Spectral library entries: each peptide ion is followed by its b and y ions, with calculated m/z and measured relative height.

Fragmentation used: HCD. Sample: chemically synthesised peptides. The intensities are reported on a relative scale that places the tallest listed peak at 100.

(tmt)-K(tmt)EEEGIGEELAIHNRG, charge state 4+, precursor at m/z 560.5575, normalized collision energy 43
232.140 6 "y2"
242.125 45 "y4^2"
294.218 4 "b1^2"
298.667 7 "y5^2"
334.185 4 "y6^2"
346.183 37 "y3"
358.739 11 "b2^2"
390.727 2 "y7^2"
423.260 18 "b3^2"
483.242 79 "y4"
487.782 34 "b4^2"
516.292 100 "b5^2"
572.834 39 "b6^2"
587.428 3 "b1"
596.326 39 "y5"
601.345 73 "b7^2"
665.866 79 "b8^2"
667.363 46 "y6"
730.388 47 "b9^2"
780.448 11 "y7"
786.930 4 "b10^2"
845.513 1 "b3"
909.490 3 "y8"
974.556 3 "b4"
1031.577 7 "b5"
1095.554 2 "y10"
1144.661 1 "b6"
1201.683 2 "b7"
1459.768 1 "b9"

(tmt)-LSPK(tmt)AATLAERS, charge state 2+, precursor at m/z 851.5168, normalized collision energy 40
262.151 42 "y2"
343.254 100 "b1"
391.194 8 "y3"
430.286 58 "b2"
462.231 11 "y4"
513.839 21 "b6^2"
564.363 41 "b7^2"
575.315 9 "y5"
620.905 27 "b8^2"
636.877 32 "y10^2"
656.424 24 "b9^2"
676.362 10 "y6"
680.393 27 "y11^2"
720.945 15 "b10^2"
747.400 14 "y7"
798.995 13 "b11^2"
818.437 11 "y8"
884.597 6 "b4"
1026.671 8 "b6"
1127.719 9 "b7"
1272.747 42 "y10"
1359.779 26 "y11"
1440.883 7 "b10"

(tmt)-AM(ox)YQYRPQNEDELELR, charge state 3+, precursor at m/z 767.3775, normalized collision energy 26
175.119 22 "y1"
288.203 100 "y2"
529.768 11 "b6^2"
659.372 33 "y5"
821.380 44 "b11^2"
885.901 33 "b12^2"
1006.965 100 "b14^2"
1242.596 11 "y10"

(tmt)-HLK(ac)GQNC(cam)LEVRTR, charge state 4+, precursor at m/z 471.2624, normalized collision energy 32
175.119 7 "y1"
184.118 7 "b1^2"
266.172 20 "y4^2"
276.167 3 "y2"
325.713 15 "b3^2"
330.693 2 "y5^2"
354.224 5 "b4^2"
367.229 59 "b1"
387.235 2 "y6^2"
418.253 5 "b5^2"
467.250 31 "y7^2"
468.246 8 "y11^3"
475.274 4 "b6^2"
480.313 18 "b2"
505.940 4 "y12^3"
524.272 24 "y8^2"
531.336 4 "y4"
555.290 3 "b7^2"
588.301 11 "y9^2"
616.812 100 "y10^2"
650.419 3 "b3"
701.865 18 "y11^2"
758.407 2 "y12^2"

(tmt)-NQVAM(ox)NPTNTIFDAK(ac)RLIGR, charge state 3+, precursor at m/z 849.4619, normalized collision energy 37
175.119 19 "y1"
232.140 10 "y2"
344.213 22 "b1"
345.224 9 "y3"
392.761 2 "y6^2"
428.280 100 "y7^2"
458.309 11 "y4"
472.272 35 "b2"
485.793 3 "y8^2"
559.327 5 "y9^2"
571.340 33 "b3"
615.870 8 "y10^2"
642.377 31 "b4"
666.393 5 "y11^2"
723.415 12 "y12^2"
789.413 8 "b5"
822.465 69 "y14^2"
855.552 17 "y7"
879.487 14 "y15^2"
903.456 11 "b6"
970.579 3 "y8"
1117.648 3 "y9"

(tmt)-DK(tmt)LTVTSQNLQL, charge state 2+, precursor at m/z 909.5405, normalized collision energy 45
132.102 26 "y1"
260.160 10 "y2"
345.197 100 "b1"
558.855 93 "b6^2"
602.371 52 "b7^2"
666.400 24 "b8^2"
702.455 74 "b2"
723.422 19 "b9^2"
815.539 50 "b3"
916.587 52 "b4"
1015.655 24 "b5"
1116.703 14 "b6"
1203.735 5 "b7"
1331.793 2 "b8"
1445.836 5 "b9"